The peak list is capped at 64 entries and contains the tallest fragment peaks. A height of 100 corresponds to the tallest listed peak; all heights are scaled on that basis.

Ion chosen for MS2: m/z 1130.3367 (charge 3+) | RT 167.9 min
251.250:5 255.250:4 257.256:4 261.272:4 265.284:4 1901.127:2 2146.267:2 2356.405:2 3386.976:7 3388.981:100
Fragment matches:
y18	2146.27
y20	2356.41
b13	1901.13
precursor	3388.98
Top candidate: [TMTpro]-SNLVISDPIPGAK[TMTpro]PLPVPPELAPFVGR
Reliability: low

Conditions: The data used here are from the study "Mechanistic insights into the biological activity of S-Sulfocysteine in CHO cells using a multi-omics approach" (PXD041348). Sample source (organism): Cricetulus griseus. Conditions of this sample: run type: fraction series; strain: CHO-K1 GS; material: cells; extract: tryptic peptides, high pH reversed-phase fraction; fraction: fraction 4. Proteins were proteolysed with trypsin. The peptides were measured on timsTOF Pro.